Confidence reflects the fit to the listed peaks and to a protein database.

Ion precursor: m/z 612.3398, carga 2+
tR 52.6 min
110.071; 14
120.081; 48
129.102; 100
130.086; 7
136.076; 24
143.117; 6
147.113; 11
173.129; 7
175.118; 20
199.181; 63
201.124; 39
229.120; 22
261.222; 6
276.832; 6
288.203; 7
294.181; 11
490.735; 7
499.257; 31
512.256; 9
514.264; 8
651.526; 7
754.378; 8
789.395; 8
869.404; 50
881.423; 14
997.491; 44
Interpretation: LIKDLESMFK [confident]
Elemental formula: C56H94N12O16S | Precursor error: +1.6 ppm | Intensity explained: 78% | Source protein: EF-hand domain-containing protein D1 (EFHD1, Q9BUP0) | Order taken from the database: L5-E6, S7-M8
Peak assignments: 129.102 = y(1)-H2O | 199.181 = a(2) | 869.404 = y(7) | 120.081 = imm F | 997.491 = y(8) | 201.124 = int DL-CO | 499.257 = y(8)²⁺ | 229.120 = int DL | 294.181 = y(2) | 147.113 = y(1) | 512.256 = y(4) | 754.378 = y(6) | 130.086 = y(1)-NH3 | 490.735 = y(8)-NH3²⁺

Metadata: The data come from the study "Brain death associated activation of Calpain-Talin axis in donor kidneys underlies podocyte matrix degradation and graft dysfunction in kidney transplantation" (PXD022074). Derived from Homo sapiens. Recorded for this sample: run type: fraction series; material: kidney cortex biopsy, pooled; fraction: gel slice 17. Protein cleavage by trypsin. Measured on Q Exactive HF.